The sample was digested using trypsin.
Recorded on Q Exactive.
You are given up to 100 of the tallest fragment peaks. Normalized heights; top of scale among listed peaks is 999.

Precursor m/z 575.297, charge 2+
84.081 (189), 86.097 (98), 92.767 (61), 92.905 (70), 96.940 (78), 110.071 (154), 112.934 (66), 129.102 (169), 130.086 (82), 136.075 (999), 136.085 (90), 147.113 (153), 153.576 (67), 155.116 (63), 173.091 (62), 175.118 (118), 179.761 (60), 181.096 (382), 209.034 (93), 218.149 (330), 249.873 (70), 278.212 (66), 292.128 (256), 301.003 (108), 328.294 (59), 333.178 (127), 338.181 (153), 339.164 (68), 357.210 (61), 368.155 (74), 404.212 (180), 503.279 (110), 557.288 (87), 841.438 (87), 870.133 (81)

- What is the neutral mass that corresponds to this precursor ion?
  In daltons, 1148.579, from (m/z − 1.00728) × 2.

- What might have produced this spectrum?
  - YQQQVVAN(+0.98)AK: 99%

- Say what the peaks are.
  Y immonium (136.075); y2 (218.149); b2 (292.128); K-NH3 immonium (84.081); y4 (404.212); y1-H2O (129.102); y1 (147.113); y3 (333.178); y5 (503.279); y8-NH3 (841.438); y1-NH3 (130.086)

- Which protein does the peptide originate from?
  Serine hydroxymethyltransferase (glyA, A0A0K2G6K8), residues 288 to 297.